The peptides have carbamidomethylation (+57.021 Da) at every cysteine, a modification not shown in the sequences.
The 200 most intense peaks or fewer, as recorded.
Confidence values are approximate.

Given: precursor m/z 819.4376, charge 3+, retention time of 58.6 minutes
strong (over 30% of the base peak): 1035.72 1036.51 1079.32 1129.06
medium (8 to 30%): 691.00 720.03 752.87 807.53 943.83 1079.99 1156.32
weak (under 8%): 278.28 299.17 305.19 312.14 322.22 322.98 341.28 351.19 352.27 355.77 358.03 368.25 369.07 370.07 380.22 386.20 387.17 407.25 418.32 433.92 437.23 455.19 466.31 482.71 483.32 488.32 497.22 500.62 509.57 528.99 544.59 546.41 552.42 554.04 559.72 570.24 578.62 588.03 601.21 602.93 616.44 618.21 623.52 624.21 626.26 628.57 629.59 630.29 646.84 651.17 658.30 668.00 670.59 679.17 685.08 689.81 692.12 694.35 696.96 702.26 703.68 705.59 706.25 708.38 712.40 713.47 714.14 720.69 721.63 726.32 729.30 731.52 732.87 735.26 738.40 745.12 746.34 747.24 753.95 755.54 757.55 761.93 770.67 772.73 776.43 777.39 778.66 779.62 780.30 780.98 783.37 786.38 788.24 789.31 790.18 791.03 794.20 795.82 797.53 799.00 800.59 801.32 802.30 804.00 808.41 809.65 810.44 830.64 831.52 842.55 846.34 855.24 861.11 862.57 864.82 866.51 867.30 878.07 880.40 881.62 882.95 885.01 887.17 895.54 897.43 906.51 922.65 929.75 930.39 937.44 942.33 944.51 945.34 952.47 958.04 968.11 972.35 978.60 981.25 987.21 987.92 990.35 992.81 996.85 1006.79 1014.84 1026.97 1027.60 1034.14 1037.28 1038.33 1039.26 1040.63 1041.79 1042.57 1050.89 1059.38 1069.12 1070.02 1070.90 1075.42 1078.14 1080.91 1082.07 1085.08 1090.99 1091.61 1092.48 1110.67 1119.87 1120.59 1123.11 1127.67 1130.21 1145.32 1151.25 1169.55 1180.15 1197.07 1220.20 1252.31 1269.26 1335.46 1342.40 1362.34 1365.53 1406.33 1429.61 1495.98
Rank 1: AQVSPSPETPEEIPQHPQLLPR[Label:13C(6)] (almost certain, 99%)
Modified residues: a heavy SILAC label on R22
Formula: C102[13C]6H172N30O35
Error: +4.4 ppm
Share of listed intensity explained: 53%
Bonds covered: 9 of 21
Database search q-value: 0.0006
Protein: Fibulin-2 (Fbln2, P37889)
Order taken from the database: A1-Q2, P7-T9, P10-E12, P14-H16, P17-R22
What each peak is:
729.30: y6
1091.61: y9 +PQH
546.41: y9^2+
602.93: y10^2+ +I
780.30: y13^2+ +PEE
943.83: y16^2+ +PET
987.92: y17^2+ +S
1035.72: y18^2+ +P
691.00: y18^3+
1079.32: y19^2+ +S
720.03: y19^3+
1129.06: y20^2+ +V
386.20: b4
1026.97: y18-H2O^2+
387.17: b4 isotope
1092.48: y9 isotope

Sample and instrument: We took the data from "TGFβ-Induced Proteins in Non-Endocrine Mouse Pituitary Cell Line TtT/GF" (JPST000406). Biological source: Mus musculus. Sample conditions: strain: TtT/GF; material: cultured cells; silac mix: vehicle (light) and SB431542 TGFβ receptor I inhibitor (heavy); fraction: fraction 5. Protease used: trypsin. Acquired on LTQ Orbitrap. MS2 resolution: low (0.5 m/z tolerance).